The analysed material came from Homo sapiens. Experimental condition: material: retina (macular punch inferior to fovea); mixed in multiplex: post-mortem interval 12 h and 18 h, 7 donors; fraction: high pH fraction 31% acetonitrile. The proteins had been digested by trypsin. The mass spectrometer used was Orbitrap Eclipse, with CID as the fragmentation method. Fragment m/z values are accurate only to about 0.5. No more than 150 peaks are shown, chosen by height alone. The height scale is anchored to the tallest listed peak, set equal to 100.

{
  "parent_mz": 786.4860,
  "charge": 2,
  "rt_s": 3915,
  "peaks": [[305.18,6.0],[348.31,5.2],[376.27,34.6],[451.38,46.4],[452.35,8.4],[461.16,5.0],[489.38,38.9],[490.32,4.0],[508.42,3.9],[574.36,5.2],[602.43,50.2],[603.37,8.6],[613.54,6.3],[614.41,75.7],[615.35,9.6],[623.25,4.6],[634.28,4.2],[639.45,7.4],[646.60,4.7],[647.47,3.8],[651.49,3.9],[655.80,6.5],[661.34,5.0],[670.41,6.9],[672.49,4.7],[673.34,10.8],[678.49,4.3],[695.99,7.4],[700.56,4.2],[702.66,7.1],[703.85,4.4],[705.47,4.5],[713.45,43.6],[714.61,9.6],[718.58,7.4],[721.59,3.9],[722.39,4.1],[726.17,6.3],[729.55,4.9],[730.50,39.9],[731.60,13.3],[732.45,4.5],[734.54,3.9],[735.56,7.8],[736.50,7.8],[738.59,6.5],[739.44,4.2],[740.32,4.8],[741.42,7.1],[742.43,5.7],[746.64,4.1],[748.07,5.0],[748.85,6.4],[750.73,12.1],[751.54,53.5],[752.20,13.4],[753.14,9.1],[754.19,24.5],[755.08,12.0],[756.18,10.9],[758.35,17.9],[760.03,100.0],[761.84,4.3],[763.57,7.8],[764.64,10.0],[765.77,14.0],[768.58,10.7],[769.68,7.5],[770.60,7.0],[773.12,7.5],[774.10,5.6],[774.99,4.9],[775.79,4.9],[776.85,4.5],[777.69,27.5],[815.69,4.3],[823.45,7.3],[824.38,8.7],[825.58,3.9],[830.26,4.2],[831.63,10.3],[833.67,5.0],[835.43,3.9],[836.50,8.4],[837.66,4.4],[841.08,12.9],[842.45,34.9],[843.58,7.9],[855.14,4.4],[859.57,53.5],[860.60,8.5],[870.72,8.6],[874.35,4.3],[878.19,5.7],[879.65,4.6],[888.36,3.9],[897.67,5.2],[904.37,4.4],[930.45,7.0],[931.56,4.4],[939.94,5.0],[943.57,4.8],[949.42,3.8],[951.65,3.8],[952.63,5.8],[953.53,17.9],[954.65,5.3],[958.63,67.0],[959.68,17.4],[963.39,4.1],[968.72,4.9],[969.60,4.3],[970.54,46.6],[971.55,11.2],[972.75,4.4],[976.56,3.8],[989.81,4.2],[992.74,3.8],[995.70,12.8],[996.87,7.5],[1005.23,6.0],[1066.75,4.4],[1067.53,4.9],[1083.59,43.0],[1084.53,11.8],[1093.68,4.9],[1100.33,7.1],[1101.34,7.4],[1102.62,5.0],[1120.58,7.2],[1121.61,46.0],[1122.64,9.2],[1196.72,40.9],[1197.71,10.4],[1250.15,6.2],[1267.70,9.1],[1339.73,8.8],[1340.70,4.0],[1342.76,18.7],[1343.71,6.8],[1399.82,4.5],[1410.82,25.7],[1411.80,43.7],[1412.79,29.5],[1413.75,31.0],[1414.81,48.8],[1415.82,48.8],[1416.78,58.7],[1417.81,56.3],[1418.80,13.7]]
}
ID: (tmtpro)-ALLQEVYK(tmtpro), 0.99
Chemical formula: C61[13C]14H124N12[15N]4O19
Matched intensity: 42%
Backbone bonds with an ion: 7 of 7
Source protein: Nesprin-2 (SYNE2, Q8WXH0)
Residues: 4704-4711
Species: Homo sapiens
Measured neutral mass: 1570.957 Da
Identified fragments: 451.38 -> y1 | 614.41 -> y2 | 713.45 -> y3 | 842.45 -> y4 | 970.54 -> y5 | 1083.59 -> y6 | 1196.72 -> y7 | 376.27 -> b1 | 489.38 -> b2 | 602.43 -> b3 | 730.50 -> b4 | 859.57 -> b5 | 958.63 -> b6 | 1121.61 -> b7 | 952.63 -> y5-H2O | 953.53 -> y5-NH3 | 348.31 -> a1 | 574.36 -> a3 | 777.69 -> precursor-H2O(2+) | 452.35 -> y1 13C | 490.32 -> b2 13C | 603.37 -> b3 13C | 615.35 -> y2 13C | 714.61 -> y3 13C | 731.60 -> b4 13C | 843.58 -> y4 13C | 860.60 -> b5 13C | 954.65 -> y5-NH3 13C | 959.68 -> b6 13C | 971.55 -> y5 13C | 1084.53 -> y6 13C | 1122.64 -> b7 13C | 1197.71 -> y7 13C